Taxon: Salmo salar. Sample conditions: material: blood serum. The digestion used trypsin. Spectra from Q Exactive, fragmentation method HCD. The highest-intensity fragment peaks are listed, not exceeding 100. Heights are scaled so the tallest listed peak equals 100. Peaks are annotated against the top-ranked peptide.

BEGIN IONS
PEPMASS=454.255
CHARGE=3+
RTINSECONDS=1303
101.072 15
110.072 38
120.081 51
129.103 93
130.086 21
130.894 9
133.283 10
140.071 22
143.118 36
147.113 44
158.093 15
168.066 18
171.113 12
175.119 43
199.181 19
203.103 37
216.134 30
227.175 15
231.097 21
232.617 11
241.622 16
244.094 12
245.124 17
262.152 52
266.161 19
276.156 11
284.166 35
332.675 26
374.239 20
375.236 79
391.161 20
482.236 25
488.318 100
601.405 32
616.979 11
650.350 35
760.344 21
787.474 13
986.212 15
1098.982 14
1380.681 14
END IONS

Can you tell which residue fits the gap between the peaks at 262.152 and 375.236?
The residue mass of leucine or isoleucine (L/I) is 113.084, which matches the gap of 113.084.

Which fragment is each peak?
175.12 = y1 +R, 262.15 = y2 +S, 375.24 = y3 +L, 488.32 = y4 +L, 601.41 = y5 +L, 787.47 = y7 +DA, 231.10 = b2 +TE, 760.34 = b7, 158.09 = y1-17, 245.12 = y2-17, 203.10 = a2, 101.07 = immonium Q

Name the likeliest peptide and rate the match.
TESKQDALLLSR [0.99]

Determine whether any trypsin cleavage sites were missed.
1 missed: after K4.

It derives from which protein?
Complement C3 (LOC106595495, A0A1S3QRL5), residues 736 to 747; the same sequence is also encoded elsewhere (other genes: 2).

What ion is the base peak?
At m/z 488.318 the ion is y4, which denotes the last 4 residues (LLSR), charge 1+.